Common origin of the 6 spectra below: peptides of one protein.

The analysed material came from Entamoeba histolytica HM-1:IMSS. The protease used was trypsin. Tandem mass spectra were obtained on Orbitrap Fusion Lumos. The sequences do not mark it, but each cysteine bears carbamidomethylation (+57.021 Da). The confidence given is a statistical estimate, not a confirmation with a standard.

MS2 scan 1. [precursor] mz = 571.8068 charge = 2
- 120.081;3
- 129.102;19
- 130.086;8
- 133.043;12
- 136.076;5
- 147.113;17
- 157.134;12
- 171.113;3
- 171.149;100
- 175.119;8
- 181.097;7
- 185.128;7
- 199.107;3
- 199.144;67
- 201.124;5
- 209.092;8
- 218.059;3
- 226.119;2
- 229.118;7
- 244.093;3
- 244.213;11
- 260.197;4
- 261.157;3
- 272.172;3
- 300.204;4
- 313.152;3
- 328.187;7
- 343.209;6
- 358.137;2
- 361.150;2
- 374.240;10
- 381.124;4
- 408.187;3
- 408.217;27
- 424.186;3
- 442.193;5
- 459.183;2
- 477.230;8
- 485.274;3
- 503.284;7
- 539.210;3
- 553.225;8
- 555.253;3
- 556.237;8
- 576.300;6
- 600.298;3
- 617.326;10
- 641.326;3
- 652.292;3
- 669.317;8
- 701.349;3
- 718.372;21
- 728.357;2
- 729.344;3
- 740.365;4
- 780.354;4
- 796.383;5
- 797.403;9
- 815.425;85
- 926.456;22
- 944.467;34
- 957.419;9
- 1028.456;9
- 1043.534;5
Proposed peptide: VVEPTNENIK
Confidence: 0.99
Fragment assignments:
147.113 → y(1)
260.197 → y(2)
374.240 → y(3)
503.284 → y(4)
617.326 → y(5)
718.372 → y(6)
815.425 → y(7)
408.217 → y(7)^2
944.467 → y(8)
1043.534 → y(9)
199.144 → b(2)
328.187 → b(3)
129.102 → y(1)-H2O
130.086 → y(1)-NH3
485.274 → y(4)-H2O
600.298 → y(5)-NH3
701.349 → y(6)-NH3
926.456 → y(8)-H2O
171.149 → a(2)
171.113 → int(PT-CO)
181.097 → int(PT-H2O)
199.107 → int(PT)
201.124 → int(VE-CO)
229.118 → int(VE)
244.093 → int(NE)
313.152 → int(PTN)
358.137 → int(NEN)
442.193 → int(EPTN)
459.183 → int(TNEN)
556.237 → int(PTNEN)
669.317 → int(PTNENI)

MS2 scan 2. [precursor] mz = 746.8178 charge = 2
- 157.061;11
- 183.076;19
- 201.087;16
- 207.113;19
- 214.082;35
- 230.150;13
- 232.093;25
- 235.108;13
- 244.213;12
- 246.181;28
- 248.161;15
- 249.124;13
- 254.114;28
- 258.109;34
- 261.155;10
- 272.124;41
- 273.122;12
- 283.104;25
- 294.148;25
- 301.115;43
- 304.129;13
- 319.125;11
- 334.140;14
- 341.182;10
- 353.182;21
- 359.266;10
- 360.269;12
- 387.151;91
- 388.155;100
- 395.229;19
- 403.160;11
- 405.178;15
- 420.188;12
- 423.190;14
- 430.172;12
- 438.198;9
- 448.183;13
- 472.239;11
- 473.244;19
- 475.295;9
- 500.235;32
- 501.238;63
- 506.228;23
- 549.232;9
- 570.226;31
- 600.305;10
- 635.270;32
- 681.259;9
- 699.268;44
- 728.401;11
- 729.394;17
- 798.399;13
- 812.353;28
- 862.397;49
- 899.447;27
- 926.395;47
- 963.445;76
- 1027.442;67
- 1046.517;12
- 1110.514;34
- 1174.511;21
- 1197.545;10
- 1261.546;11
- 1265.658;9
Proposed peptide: SGSSFTNLEM(+15.99)EM(+15.99)K
Confidence: 0.99
Fragment assignments:
294.148 → y(2)
423.190 → y(3)
570.226 → y(4)
699.268 → y(5)
812.353 → y(6)
926.395 → y(7)
1027.442 → y(8)
1174.511 → y(9)
1261.546 → y(10)
232.093 → b(3)
319.125 → b(4)
230.150 → y(2)-CH4SO
405.178 → y(3)-H2O
506.228 → y(4)-CH4SO
635.270 → y(5)-CH4SO
681.259 → y(5)-H2O
862.397 → y(7)-CH4SO
963.445 → y(8)-CH4SO
1110.514 → y(9)-CH4SO
1197.545 → y(10)-CH4SO
214.082 → b(3)-H2O
301.115 → b(4)-H2O
448.183 → b(5)-H2O
549.232 → b(6)-H2O

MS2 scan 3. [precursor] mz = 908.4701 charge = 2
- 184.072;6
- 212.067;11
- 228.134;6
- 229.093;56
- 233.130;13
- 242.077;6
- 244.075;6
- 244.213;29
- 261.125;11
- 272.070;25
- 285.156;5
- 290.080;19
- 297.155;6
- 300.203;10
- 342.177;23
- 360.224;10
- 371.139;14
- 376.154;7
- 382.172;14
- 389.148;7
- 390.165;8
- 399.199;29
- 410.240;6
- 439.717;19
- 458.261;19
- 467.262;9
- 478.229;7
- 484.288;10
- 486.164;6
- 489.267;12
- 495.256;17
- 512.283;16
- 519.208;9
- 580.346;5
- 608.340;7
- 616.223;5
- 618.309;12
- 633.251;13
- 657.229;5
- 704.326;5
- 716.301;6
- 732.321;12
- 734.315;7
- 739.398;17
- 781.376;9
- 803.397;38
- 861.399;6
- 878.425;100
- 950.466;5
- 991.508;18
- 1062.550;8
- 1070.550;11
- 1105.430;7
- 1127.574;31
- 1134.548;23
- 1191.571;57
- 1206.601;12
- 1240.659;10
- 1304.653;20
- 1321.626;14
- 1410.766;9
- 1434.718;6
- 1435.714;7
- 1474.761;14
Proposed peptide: NNIGLIGPSFPM(+15.99)TPVDK
Confidence: 0.99
Fragment assignments:
458.261 → y(4)
803.397 → y(7)
950.466 → y(8)
1134.548 → y(10)
1191.571 → y(11)
1304.653 → y(12)
1474.761 → y(14)
229.093 → b(2)
342.177 → b(3)
399.199 → b(4)
512.283 → b(5)
739.398 → y(7)-CH4SO
1070.550 → y(10)-CH4SO
1127.574 → y(11)-CH4SO
1240.659 → y(12)-CH4SO
1410.766 → y(14)-CH4SO
212.067 → b(2)-NH3
382.172 → b(4)-NH3
495.256 → b(5)-NH3
608.340 → b(6)-NH3
484.288 → a(5)
285.156 → int(NIG)

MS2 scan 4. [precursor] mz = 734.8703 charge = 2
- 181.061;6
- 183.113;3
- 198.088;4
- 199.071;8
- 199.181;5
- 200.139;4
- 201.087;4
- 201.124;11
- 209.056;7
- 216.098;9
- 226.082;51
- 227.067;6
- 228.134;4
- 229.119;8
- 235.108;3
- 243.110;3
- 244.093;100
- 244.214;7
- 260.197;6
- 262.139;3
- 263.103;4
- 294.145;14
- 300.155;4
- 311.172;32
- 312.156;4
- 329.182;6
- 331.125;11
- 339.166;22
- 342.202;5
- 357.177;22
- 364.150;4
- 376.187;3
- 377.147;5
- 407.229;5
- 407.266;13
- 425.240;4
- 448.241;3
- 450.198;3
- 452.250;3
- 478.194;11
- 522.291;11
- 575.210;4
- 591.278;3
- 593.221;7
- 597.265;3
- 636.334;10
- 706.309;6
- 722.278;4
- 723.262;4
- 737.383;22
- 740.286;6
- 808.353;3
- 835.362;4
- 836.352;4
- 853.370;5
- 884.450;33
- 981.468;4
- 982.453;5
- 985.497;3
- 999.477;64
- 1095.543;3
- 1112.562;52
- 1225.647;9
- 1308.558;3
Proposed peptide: ENILDFTNDFIK
Confidence: 0.99
Fragment assignments:
260.197 → y(2)
407.266 → y(3)
522.291 → y(4)
636.334 → y(5)
737.383 → y(6)
884.450 → y(7)
999.477 → y(8)
1112.562 → y(9)
1225.647 → y(10)
244.093 → b(2)
357.177 → b(3)
981.468 → y(8)-H2O
982.453 → y(8)-NH3
1095.543 → y(9)-NH3
226.082 → b(2)-H2O
227.067 → b(2)-NH3
339.166 → b(3)-H2O
452.250 → b(4)-H2O
216.098 → a(2)
329.182 → a(3)
200.139 → int(NI-CO)
201.124 → int(LD-CO)
228.134 → int(NI)
229.119 → int(LD)
235.108 → int(DF-CO)
263.103 → int(DF)
331.125 → int(TND)
342.202 → int(ILD)
364.150 → int(DFT)
376.187 → int(LDF)
377.147 → int(NDF)
478.194 → int(DFTN)

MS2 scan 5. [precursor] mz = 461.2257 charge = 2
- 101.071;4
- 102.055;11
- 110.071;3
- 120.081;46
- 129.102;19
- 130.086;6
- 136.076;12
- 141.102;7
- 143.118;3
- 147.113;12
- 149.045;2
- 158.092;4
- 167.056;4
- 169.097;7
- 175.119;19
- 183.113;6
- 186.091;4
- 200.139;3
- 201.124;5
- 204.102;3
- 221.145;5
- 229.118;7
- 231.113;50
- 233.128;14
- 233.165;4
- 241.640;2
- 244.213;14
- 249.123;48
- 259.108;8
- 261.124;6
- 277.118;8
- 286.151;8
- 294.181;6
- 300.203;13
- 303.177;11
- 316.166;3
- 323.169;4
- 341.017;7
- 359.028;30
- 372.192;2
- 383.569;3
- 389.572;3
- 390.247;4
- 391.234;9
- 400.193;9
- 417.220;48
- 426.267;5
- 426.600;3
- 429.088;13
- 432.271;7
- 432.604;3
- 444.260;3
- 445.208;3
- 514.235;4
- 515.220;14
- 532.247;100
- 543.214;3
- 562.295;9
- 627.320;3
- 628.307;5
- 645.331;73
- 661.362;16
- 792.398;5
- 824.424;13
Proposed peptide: EFLDNQR
Confidence: 0.99
Fragment assignments:
175.119 → y(1)
303.177 → y(2)
417.220 → y(3)
532.247 → y(4)
645.331 → y(5)
323.169 → y(5)^2
792.398 → y(6)
277.118 → b(2)
158.092 → y(1)-NH3
286.151 → y(2)-NH3
400.193 → y(3)-NH3
514.235 → y(4)-H2O
515.220 → y(4)-NH3
627.320 → y(5)-H2O
628.307 → y(5)-NH3
259.108 → b(2)-H2O
372.192 → b(3)-H2O
102.055 → a(1)
249.123 → a(2)
201.124 → int(LD-CO)
229.118 → int(LD)
101.071 → imm(Q)
120.081 → imm(F)

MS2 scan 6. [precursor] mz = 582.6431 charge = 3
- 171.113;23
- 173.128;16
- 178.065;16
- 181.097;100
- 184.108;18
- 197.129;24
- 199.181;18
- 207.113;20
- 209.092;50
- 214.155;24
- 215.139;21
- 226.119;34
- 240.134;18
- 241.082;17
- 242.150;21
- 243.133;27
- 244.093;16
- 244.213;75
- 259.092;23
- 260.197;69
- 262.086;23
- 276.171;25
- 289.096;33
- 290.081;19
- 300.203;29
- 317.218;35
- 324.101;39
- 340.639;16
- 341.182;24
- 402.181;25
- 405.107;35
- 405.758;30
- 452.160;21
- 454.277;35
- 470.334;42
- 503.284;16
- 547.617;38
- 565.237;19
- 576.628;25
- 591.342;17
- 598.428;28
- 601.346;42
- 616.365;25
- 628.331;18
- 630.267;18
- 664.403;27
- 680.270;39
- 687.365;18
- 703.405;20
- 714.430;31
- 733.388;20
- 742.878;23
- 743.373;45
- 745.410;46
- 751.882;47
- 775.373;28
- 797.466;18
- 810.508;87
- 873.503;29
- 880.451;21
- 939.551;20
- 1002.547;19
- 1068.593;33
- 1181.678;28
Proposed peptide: YCQLLEEPDKPLIK
Confidence: 0.99
Fragment assignments:
260.197 → y(2)
470.334 → y(4)
598.428 → y(5)
810.508 → y(7)
405.758 → y(7)^2
939.551 → y(8)
1068.593 → y(9)
1181.678 → y(10)
591.342 → y(10)^2
324.101 → b(2)
452.160 → b(3)
703.405 → y(12)-NH3^2
341.182 → int(PDK)
402.181 → int(CQL)
664.403 → int(PDKPLI)

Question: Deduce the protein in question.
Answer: Acyl-coA synthetase, putative (EHI_131880, C4M5D7).

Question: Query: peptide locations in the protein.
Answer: YCQLLEEPDKPLIK (24-37), EFLDNQR (178-184), SGSSFTNLEMEMK (483-495), VVEPTNENIK (656-665), NNIGLIGPSFPMTPVDK (873-889), ENILDFTNDFIK (979-990).

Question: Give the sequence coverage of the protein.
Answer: 73 of 1014 residues (7%).